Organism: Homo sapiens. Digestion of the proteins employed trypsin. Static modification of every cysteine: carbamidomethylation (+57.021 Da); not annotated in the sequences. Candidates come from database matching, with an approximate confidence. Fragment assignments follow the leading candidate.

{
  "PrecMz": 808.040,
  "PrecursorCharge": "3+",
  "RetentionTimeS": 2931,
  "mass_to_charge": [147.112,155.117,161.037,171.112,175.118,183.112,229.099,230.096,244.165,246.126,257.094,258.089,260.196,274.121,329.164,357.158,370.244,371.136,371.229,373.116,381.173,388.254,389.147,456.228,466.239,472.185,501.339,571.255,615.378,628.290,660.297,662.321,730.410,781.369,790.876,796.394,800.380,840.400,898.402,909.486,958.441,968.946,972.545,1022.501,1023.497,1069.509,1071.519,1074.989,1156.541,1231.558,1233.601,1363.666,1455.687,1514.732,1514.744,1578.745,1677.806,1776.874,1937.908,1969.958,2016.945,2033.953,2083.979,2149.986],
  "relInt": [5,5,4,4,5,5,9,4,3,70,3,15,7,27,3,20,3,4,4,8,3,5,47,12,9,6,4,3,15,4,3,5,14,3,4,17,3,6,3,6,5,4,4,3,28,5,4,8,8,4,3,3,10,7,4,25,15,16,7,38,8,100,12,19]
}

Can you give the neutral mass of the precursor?
Mass (neutral) 2421.098 Da, computed as (m/z − 1.00728) × 3.

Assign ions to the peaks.
m/z 2033.953: y17
m/z 246.126: a2
m/z 389.147: b3
m/z 1969.958: y17-CH4SO
m/z 274.121: b2
m/z 1578.745: y13
m/z 357.158: int(PCV)
m/z 1776.874: y15
m/z 615.378: y5
m/z 258.089: int(PC)
m/z 1677.806: y14
m/z 730.410: y6
m/z 456.228: int(PCVV)
m/z 373.116: int(DPC)
m/z 1074.989: y18²⁺
m/z 2016.945: y17-NH3
m/z 260.196: y2
m/z 1514.732: y13-CH4SO
m/z 472.185: int(DPCV)
m/z 388.254: y3
m/z 147.112: y1
m/z 371.229: y3-NH3
m/z 371.136: b3-H2O
m/z 972.545: y8
m/z 501.339: y4
m/z 968.946: y16²⁺
m/z 230.096: int(PC-CO)
m/z 781.369: y13-NH3²⁺
m/z 370.244: y3-H2O

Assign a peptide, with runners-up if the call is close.
CLDPCVVSEENM(ox)NKN(deam)NIQLK
How sure: strong, 90%